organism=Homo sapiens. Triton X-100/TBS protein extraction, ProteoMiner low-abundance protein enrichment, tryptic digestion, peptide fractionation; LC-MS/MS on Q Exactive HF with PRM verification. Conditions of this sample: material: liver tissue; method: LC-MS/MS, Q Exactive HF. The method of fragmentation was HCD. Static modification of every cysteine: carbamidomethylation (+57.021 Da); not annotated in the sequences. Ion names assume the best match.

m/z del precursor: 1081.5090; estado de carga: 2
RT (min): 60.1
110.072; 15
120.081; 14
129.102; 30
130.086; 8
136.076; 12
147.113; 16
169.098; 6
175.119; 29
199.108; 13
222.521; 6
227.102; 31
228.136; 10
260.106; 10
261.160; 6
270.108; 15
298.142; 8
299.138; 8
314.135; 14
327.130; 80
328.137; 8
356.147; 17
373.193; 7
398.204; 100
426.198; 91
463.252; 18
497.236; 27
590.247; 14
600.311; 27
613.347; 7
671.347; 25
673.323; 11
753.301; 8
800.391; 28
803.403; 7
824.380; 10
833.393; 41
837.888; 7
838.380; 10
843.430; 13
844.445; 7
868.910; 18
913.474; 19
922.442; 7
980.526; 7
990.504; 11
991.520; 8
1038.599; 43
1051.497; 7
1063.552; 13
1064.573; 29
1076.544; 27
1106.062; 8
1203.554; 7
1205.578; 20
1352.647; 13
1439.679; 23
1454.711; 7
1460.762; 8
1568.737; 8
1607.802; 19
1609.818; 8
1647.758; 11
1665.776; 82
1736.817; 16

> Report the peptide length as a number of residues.
Residue count: 21.

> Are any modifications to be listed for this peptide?
Yes. The peptide carries the following: cyclisation to pyroglutamate on the N-terminus.

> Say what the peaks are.
147.113 → y1 +K
463.252 → y5
600.311 → y6 +H
671.347 → y7 +A
800.391 → y8 +E
913.474 → y9 +I
1076.544 → y10 +Y
1205.578 → y11 +E
1352.647 → y12 +F
1439.679 → y13 +S
1568.737 → y14 +E
1665.776 → y15 +P
833.393 → y15^2
1736.817 → y16 +A
868.910 → y16^2
270.108 → b3 +[Gln->pyro-Glu]-QSA
327.130 → b4 +G
426.198 → b5 +V
497.236 → b6 +A
129.102 → y1-H2O
130.086 → y1-NH3
1647.758 → y15-H2O
824.380 → y15-H2O^2
299.138 → a4
398.204 → a5
169.098 → int(AP)
199.108 → int(PE-CO)
227.102 → int(PE)
228.136 → int(AGV)
298.142 → int(APE)
314.135 → int(PES)
590.247 → int(PESFE)
110.072 → imm. H
120.081 → imm. F
136.076 → imm. Y

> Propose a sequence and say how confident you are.
- [Gln->pyro-Glu]-QSAGVAPESFEYIEAHGTGTK - 0.99

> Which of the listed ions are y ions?
y1, y5, y6, y7, y8, y9, y10, y11, y12, y13, y14, y15 and y16.